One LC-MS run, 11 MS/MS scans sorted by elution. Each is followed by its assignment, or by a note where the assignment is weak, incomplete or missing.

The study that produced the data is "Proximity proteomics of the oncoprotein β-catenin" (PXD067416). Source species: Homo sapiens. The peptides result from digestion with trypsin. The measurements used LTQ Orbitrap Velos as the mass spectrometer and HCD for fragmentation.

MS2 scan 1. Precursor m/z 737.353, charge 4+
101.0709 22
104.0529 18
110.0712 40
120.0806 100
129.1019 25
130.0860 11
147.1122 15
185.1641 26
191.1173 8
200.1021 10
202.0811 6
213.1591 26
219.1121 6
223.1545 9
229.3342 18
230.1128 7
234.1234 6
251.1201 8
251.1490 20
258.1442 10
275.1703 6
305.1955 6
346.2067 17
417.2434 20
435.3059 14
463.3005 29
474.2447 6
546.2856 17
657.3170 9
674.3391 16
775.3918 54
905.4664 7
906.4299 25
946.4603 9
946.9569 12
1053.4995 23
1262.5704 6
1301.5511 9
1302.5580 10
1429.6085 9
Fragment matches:
| m/z | ion |
|---|---|
| 101.0709 | immonium Q |
| 104.0529 | immonium M |
| 110.0712 | immonium H |
| 120.0806 | immonium F |
| 129.1019 | y1-H2O+ |
| 130.0860 | y1-NH3+ |
| 147.1122 | y1+ |
| 185.1641 | a2+ |
| 191.1173 | int(AF-CO) |
| 200.1021 | int(AQ) |
| 213.1591 | b2+ |
| 219.1121 | int(AF) |
| 223.1545 | int(LH-CO) |
| 230.1128 | int(TQ) |
| 251.1490 | int(LH) |
| 258.1442 | y2-NH3+ |
| 275.1703 | y2+ |
| 346.2067 | y3+ |
| 417.2434 | y4+ |
| 435.3059 | a4+ |
| 463.3005 | b4+ |
| 546.2856 | y5+ |
| 657.3170 | y6-NH3+ |
| 674.3391 | y6+ |
| 775.3918 | y7+ |
| 905.4664 | b8+ |
| 906.4299 | y8+ |
| 946.4603 | b17++ |
| 946.9569 | b17++ M+1 |
| 1053.4995 | y9+ |
Sequence: IVLHPDTEHSKGC[Carbamidomethyl]AFAQFMTQEAAQK with an M+2 precursor (0.85); else IVLHPDTEHSKGC[Carbamidomethyl]AFAQ[Deamidated]FMTQEAAQK with an M+1 precursor (0.05)
PTMs: carbamidomethylation on C13 | Neutral mass: 2945.383 Da (M+2 peak)

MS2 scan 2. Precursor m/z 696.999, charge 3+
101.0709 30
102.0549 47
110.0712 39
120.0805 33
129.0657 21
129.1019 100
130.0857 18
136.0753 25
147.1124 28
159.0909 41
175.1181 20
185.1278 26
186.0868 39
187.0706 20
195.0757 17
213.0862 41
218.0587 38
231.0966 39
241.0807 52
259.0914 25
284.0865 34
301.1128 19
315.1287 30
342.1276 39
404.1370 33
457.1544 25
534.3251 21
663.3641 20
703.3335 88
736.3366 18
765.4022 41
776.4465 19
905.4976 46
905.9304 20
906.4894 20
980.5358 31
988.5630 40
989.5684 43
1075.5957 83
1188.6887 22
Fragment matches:
| m/z | ion |
|---|---|
| 101.0709 | immonium Q |
| 102.0549 | a1+ |
| 129.1019 | y1-H2O+ |
| 130.0857 | y1-NH3+ |
| 147.1124 | y1+ |
| 231.0966 | a2+ |
| 241.0807 | b2-H2O+ |
| 259.0914 | b2+ |
| 301.1128 | int(GQD) |
| 315.1287 | int(EGQ) |
| 342.1276 | int(PDE) |
| 457.1544 | int(DPDE) |
| 534.3251 | y5+ |
| 663.3641 | y6+ |
| 765.4022 | y14++ |
| 776.4465 | y7+ |
| 905.4976 | y8+ |
| 1075.5957 | y10+ |
| 1188.6887 | y11+ |
Sequence: EEGQDPDEIGIELEATSKK with an M+1 precursor (0.90); else EEGQ[Deamidated]DPDEIGIELEATSKK (0.05)
PTMs: none | Neutral mass: 2087.975 Da (M+1 peak)

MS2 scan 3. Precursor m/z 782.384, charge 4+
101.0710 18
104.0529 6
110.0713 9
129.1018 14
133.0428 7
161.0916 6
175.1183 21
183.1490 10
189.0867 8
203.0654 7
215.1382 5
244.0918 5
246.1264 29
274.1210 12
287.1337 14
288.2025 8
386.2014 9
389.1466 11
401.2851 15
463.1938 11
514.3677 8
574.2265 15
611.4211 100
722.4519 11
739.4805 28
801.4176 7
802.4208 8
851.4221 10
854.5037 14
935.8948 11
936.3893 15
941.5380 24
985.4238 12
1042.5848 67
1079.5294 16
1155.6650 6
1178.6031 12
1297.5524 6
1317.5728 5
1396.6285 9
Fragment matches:
| m/z | ion |
|---|---|
| 101.0710 | immonium Q |
| 104.0529 | immonium M |
| 110.0713 | immonium H |
| 133.0428 | a1+ |
| 161.0916 | int(TS-CO) |
| 175.1183 | y1+ |
| 189.0867 | int(TS) |
| 203.0654 | int(SD) |
| 215.1382 | int(IT) |
| 244.0918 | int(DQ) |
| 246.1264 | a2+ |
| 274.1210 | b2+ |
| 288.2025 | y2+ |
| 389.1466 | b3+ |
| 401.2851 | y3+ |
| 514.3677 | y4+ |
| 574.2265 | b5+ |
| 611.4211 | y5+ |
| 722.4519 | y6-NH3+ |
| 739.4805 | y6+ |
| 854.5037 | y7+ |
| 935.8948 | b16++ |
| 936.3893 | b16++ M+1 |
| 941.5380 | y8+ |
| 985.4238 | b17++ |
| 1042.5848 | y9+ |
| 1155.6650 | y10+ |
| 1297.5524 | b23-NH3++ |
| 1317.5728 | b11+ |
Sequence: C[Carbamidomethyl]LDGQPMKC[Carbamidomethyl]NLHMNGNVITSDQPILLR with an M+2 precursor (0.90); else C[Carbamidomethyl]LDGQPMKC[Carbamidomethyl]NLHMN[Deamidated]GNVITSDQPILLR with an M+1 precursor (0.05)
PTMs: carbamidomethylation on C1 and carbamidomethylation on C9 | Neutral mass: 3125.507 Da (M+2 peak)

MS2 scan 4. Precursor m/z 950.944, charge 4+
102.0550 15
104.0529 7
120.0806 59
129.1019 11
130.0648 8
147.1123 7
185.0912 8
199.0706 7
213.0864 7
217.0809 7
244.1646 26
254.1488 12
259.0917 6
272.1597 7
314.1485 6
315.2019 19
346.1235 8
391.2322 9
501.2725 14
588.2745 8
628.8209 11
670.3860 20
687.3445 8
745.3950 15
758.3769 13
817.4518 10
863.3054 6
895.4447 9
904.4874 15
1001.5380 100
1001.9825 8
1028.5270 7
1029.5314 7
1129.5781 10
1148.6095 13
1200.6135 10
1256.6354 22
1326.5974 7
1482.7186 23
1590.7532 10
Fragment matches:
| m/z | ion |
|---|---|
| 102.0550 | immonium E |
| 104.0529 | immonium M |
| 120.0806 | immonium F |
| 129.1019 | y1-H2O+ |
| 147.1123 | y1+ |
| 185.0912 | int(PS) |
| 199.0706 | int(SE-H2O) |
| 213.0864 | int(PD) |
| 217.0809 | int(SE) |
| 244.1646 | y2+ |
| 259.0917 | int(EE) |
| 315.2019 | y3+ |
| 346.1235 | int(SEE) |
| 501.2725 | y10++ |
| 588.2745 | int(PSFGAQ) |
| 670.3860 | y7+ |
| 745.3950 | b7+ |
| 817.4518 | y8+ |
| 895.4447 | b17++ |
| 904.4874 | y9+ |
| 1001.5380 | y10+ |
| 1028.5270 | b9+ |
| 1029.5314 | b9+ M+1 |
| 1129.5781 | b10+ |
| 1148.6095 | y11+ |
| 1200.6135 | b11+ |
| 1326.5974 | b25++ |
| 1590.7532 | b15+ |
Sequence: GFVVRDAPWTASSSEKAPDMSSSEEFPSFGAQVAPK with an M+1 precursor (0.90)
PTMs: none | Neutral mass: 3799.747 Da (M+1 peak)

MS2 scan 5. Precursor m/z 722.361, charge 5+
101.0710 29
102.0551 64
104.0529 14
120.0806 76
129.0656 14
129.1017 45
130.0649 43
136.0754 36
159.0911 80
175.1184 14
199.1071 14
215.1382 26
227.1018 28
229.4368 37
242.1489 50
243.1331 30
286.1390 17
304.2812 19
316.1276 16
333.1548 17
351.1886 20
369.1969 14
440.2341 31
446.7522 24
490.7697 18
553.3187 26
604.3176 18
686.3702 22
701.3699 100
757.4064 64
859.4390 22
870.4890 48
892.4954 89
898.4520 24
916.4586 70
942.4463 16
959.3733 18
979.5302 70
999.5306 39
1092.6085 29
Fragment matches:
| m/z | ion |
|---|---|
| 101.0710 | immonium Q |
| 102.0551 | immonium E |
| 159.0911 | immonium W |
| 175.1184 | y1+ |
| 351.1886 | y3-H2O+ |
| 369.1969 | y3+ |
| 440.2341 | y4+ |
| 446.7522 | y8++ |
| 553.3187 | y5+ |
| 604.3176 | b11-H2O++ |
| 686.3702 | b6+ |
| 757.4064 | b7+ |
| 870.4890 | b8+ |
| 892.4954 | y8+ |
| 979.5302 | y9+ |
| 999.5306 | b9+ |
| 1092.6085 | y10+ |
Sequence: KLESLDALEPEEKAEDC[Carbamidomethyl]WELQISPELLAHGR with an M+2 precursor (0.85); else something else (0.15)
PTMs: carbamidomethylation on C17 | Neutral mass: 3606.769 Da (M+2 peak)

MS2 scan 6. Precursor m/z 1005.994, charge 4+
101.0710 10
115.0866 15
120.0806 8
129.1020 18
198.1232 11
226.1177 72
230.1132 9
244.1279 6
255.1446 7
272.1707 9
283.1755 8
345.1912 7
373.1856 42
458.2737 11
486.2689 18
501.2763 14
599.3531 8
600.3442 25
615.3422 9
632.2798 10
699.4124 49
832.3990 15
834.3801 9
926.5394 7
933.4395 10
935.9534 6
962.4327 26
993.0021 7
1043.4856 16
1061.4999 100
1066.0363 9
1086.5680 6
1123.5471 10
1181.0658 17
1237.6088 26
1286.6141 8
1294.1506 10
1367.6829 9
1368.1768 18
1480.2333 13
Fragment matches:
| m/z | ion |
|---|---|
| 101.0710 | a2+ |
| 120.0806 | immonium F |
| 198.1232 | int(PQ-CO) |
| 226.1177 | int(PQ) |
| 230.1132 | b3+ |
| 255.1446 | y2-NH3+ |
| 272.1707 | y2+ |
| 373.1856 | int(PQF) |
| 486.2689 | int(PQFI) |
| 501.2763 | y4+ |
| 599.3531 | int(PQFIL) |
| 600.3442 | y5+ |
| 632.2798 | b7+ |
| 699.4124 | y6+ |
| 834.3801 | b9+ |
| 926.5394 | y8+ |
| 935.9534 | y16++ |
| 962.4327 | b10+ |
| 1043.4856 | b11-H2O+ |
| 1061.4999 | b11+ |
| 1066.0363 | y18++ |
| 1086.5680 | y9+ |
| 1123.5471 | y19++ |
| 1181.0658 | y20++ |
| 1237.6088 | y21++ |
| 1286.6141 | b13+ |
| 1294.1506 | y22++ |
| 1480.2333 | y25++ |
Sequence: GATGC[Carbamidomethyl]GKTTQVPQFILDDFIQNDRAAEC[Carbamidomethyl]NIVVTQPR with an M+1 precursor (0.99)
PTMs: carbamidomethylation on C5 and carbamidomethylation on C28 | Neutral mass: 4019.947 Da (M+1 peak)

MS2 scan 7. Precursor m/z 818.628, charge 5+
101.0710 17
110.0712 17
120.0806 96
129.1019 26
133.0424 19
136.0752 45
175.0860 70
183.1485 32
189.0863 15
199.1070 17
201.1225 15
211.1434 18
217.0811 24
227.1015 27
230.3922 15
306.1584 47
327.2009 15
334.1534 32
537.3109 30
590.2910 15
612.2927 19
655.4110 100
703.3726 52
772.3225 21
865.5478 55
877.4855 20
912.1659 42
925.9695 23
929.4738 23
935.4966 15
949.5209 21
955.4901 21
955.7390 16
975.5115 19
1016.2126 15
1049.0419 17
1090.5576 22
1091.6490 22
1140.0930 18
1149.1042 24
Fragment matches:
| m/z | ion |
|---|---|
| 101.0710 | immonium Q |
| 110.0712 | immonium H |
| 120.0806 | immonium F |
| 129.1019 | a2+ |
| 133.0424 | immonium C(cam) |
| 912.1659 | y25+++ |
| 935.4966 | y17++ |
| 975.5115 | b20-H2O++ |
| 1016.2126 | y28+++ |
Sequence: VGIPSGLGAEC[Carbamidomethyl]PSQPPLHGIHIADNNPFNLLRIPGSVSR with an M+2 precursor (0.40); else something else (0.60)
Neutral mass: 4088.104 Da (M+2 peak)

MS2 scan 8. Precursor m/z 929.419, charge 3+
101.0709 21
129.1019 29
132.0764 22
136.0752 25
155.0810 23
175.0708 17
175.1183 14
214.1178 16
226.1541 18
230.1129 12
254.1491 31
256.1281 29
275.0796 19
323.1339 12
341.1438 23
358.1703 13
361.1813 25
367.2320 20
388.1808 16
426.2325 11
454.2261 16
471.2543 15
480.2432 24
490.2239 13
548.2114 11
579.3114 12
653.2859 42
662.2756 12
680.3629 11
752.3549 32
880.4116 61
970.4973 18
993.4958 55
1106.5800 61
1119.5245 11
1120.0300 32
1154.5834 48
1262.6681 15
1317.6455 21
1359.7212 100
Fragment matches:
| m/z | ion |
|---|---|
| 101.0709 | immonium Q |
| 129.1019 | y1-H2O+ |
| 136.0752 | immonium Y |
| 175.0708 | b2+ |
| 256.1281 | b3-H2O+ |
| 388.1808 | b4+ |
| 480.2432 | y4+ |
| 548.2114 | b5+ |
| 579.3114 | y5+ |
| 662.2756 | int(PFSSQD) |
| 970.4973 | y8+ |
| 1119.5245 | y19++ |
| 1120.0300 | y19++ M+1 |
| 1154.5834 | y10+ |
| 1317.6455 | y11+ |
Sequence: SSVNC[Carbamidomethyl]PFSSQDMKYPSPFFVFGEK with an M+1 precursor (0.85); else SSVNC[Carbamidomethyl]PFSSQ[Deamidated]DMKYPSPFFVFGEK (0.05)
PTMs: carbamidomethylation on C5 | Neutral mass: 2785.235 Da (M+1 peak)

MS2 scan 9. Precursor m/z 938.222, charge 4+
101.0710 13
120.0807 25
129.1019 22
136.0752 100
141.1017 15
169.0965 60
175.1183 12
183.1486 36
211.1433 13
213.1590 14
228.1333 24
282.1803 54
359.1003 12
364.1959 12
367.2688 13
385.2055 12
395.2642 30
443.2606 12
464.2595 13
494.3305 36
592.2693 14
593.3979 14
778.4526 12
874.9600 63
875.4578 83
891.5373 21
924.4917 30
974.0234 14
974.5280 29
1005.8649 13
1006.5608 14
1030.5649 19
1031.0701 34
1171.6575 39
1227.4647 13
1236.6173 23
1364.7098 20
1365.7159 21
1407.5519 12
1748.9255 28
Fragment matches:
| m/z | ion |
|---|---|
| 120.0807 | immonium F |
| 136.0752 | immonium Y |
| 141.1017 | int(PA-CO) |
| 169.0965 | int(PA) |
| 175.1183 | y1+ |
| 213.1590 | int(IV) |
| 228.1333 | b2+ |
| 282.1803 | int(PAI) |
| 385.2055 | int(VPTS) |
| 395.2642 | int(PAII) |
| 464.2595 | y4+ |
| 494.3305 | int(PAIIV) |
| 592.2693 | b5+ |
| 593.3979 | int(PAIIVV) |
| 778.4526 | y7+ |
| 874.9600 | y16++ |
| 875.4578 | y16++ M+1 |
| 891.5373 | y8+ |
| 924.4917 | y17++ |
| 974.0234 | y18++ |
| 974.5280 | y18++ M+1 |
| 1006.5608 | y9+ |
| 1030.5649 | y19++ |
| 1031.0701 | y19++ M+1 |
| 1227.4647 | b10-NH3+ |
| 1236.6173 | y11+ |
| 1364.7098 | y12+ |
| 1365.7159 | y12+ M+1 |
| 1407.5519 | b11+ |
Sequence: INSNYEFC[Carbamidomethyl]DTYPAIIVVPTSVKDDDLSKVAAFR with an M+2 precursor (0.90)
PTMs: carbamidomethylation on C8 | Neutral mass: 3748.859 Da (M+2 peak)

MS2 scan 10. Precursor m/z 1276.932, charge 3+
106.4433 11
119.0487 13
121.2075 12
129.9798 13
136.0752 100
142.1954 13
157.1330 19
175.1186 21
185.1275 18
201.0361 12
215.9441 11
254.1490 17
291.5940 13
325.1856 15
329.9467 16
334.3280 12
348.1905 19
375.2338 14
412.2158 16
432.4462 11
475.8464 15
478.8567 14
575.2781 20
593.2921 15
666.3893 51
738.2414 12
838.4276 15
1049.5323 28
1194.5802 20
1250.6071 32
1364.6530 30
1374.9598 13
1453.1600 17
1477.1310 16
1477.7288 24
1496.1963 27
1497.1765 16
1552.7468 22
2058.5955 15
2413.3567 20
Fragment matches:
| m/z | ion |
|---|---|
| 136.0752 | immonium Y |
| 157.1330 | a2+ |
| 175.1186 | y1+ |
| 185.1275 | b2+ |
| 325.1856 | y5-NH3++ |
| 348.1905 | b3+ |
| 375.2338 | y3+ |
| 575.2781 | b6-H2O+ |
| 593.2921 | b6+ |
| 666.3893 | y5+ |
| 838.4276 | y7+ |
| 1049.5323 | y10+ |
| 1250.6071 | y13+ |
| 1364.6530 | y14+ |
| 1477.7288 | y15+ |
| 1496.1963 | y30++ |
| 1552.7468 | y31++ |
Sequence: LAYSSAMLSSAESSLDFSQ[Deamidated]SSSLLNGGSGPGGDYKLSR with an M+1 precursor (0.70); else LAYSSAMLSSAESSLDFSQSSSLLNGGSGPGGDYKLSR with an M+2 precursor (0.15); else something else (0.15)
Neutral mass: 3827.774 Da (M+1 peak)

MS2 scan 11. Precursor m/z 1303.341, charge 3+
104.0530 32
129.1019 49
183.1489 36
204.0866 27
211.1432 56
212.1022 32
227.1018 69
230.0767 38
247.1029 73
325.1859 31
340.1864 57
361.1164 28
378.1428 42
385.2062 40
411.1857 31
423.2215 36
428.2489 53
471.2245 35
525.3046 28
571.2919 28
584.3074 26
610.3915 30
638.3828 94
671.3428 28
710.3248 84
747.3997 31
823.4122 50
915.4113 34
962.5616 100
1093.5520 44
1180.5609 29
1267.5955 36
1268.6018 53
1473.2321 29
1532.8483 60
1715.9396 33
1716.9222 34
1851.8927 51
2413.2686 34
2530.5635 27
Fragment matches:
| m/z | ion |
|---|---|
| 104.0530 | immonium M |
| 183.1489 | int(IP-CO) |
| 211.1432 | int(IP) |
| 212.1022 | int(PN) |
| 227.1018 | int(PE) |
| 230.0767 | y2-NH3+ |
| 247.1029 | y2+ |
| 325.1859 | int(IPN) |
| 340.1864 | int(PEL) |
| 361.1164 | y3-NH3+ |
| 378.1428 | y3+ |
| 411.1857 | int(PSPE) |
| 423.2215 | int(PPLD) |
| 428.2489 | b4+ |
| 471.2245 | int(PLME) |
| 525.3046 | b5+ |
| 584.3074 | int(PLMEL) |
| 610.3915 | a6+ |
| 638.3828 | b6+ |
| 671.3428 | int(PLMELS) |
| 710.3248 | y6+ |
| 823.4122 | y7+ |
| 962.5616 | b9+ |
| 1180.5609 | y10+ |
| 1267.5955 | y11+ |
| 1268.6018 | y11+ M+1 |
| 1715.9396 | b16+ |
Sequence: AKDIPIPNLPPLDFPSPELPLMELSEDILKGFMNN with an M+3 precursor (0.90)
PTMs: none | Neutral mass: 3907.001 Da (M+3 peak)